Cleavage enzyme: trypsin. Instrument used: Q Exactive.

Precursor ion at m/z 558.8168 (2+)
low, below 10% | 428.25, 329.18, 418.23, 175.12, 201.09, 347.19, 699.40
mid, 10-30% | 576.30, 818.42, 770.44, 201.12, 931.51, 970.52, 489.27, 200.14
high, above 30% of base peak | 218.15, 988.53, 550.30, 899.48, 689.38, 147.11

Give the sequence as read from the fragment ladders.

Taking the precursor at m/z 558.8168 with its charge of 2+, we get a neutral mass of 1115.619 Da.

We read the y series from the C-terminus, starting from water plus a proton (19.018):
y1 147.11: +128.09 = K
y2 218.15: +71.04 = A
y3 347.19: +129.04 = E
y4 418.23: +71.04 = A
y5 489.27: +71.04 = A
y6 576.30: +87.03 = S
y7 689.38: +113.08 = L/I
y8 818.42: +129.04 = E
y9 931.51: +113.09 = L/I
y10 988.53: +57.02 = G
Subtracting the last y ion from MH+: 128.10 = K

Start at 1.007 (a proton) and follow the b series from the N-terminus:
b ion 428.25: +427.24 = a gap, left open
b ion 699.40: +271.15 = a gap, left open
b ion 770.44: +71.04 = A
b ion 899.48: +129.04 = E
b ion 970.52: +71.04 = A
MH+ minus water minus the last b ion: 128.10 = K

The spectrum is assigned to KGLELSAAEAK, calculated mass 1115.619 Da. These steps cannot tell L from I.

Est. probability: 99%
Assignments:
  147.11 y1
  218.15 y2
  347.19 y3
  418.23 y4
  489.27 y5
  576.30 y6
  689.38 y7
  818.42 y8
  931.51 y9
  988.53 y10
  428.25 b4
  699.40 b7
  770.44 b8
  899.48 b9
  970.52 b10
  200.14 y2-H2O
  201.12 y2-NH3
  329.18 y3-H2O
  550.30 p-NH3(2+)
  201.09 internal AE